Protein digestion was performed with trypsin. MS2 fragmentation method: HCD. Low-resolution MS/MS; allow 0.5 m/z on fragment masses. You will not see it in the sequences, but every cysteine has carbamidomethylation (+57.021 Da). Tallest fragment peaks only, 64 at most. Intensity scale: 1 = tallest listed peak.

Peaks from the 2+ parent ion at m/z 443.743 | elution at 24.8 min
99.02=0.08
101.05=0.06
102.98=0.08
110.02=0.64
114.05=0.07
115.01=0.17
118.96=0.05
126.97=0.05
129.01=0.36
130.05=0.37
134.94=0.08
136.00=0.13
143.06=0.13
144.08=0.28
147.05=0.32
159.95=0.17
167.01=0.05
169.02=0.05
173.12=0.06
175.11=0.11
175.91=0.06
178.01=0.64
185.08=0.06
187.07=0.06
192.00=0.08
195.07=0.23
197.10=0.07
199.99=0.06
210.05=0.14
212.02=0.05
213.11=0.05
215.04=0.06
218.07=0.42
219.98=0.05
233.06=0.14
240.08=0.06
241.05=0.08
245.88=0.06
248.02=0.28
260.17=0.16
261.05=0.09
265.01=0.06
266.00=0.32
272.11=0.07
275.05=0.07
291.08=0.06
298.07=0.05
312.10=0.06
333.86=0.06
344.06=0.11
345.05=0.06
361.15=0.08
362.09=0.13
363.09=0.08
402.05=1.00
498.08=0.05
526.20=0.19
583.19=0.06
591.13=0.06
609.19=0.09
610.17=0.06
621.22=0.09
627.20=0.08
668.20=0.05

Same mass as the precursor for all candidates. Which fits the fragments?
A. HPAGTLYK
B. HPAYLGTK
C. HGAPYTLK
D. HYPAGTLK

It is C, HGAPYTLK. b and y ion matches: 4 for A, 4 for B, 9 for C and 6 for D.

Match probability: 99%
Ion assignments:
130.05 → y1-17
129.01 → y1-18
266.00 → b3
147.05 → y1
248.02 → b3-18
195.07 → b2
526.20 → b5
260.17 → y2
136.00 → imm(Y)
609.19 → b6-18
621.22 → y5
627.20 → b6
361.15 → y3
167.01 → a2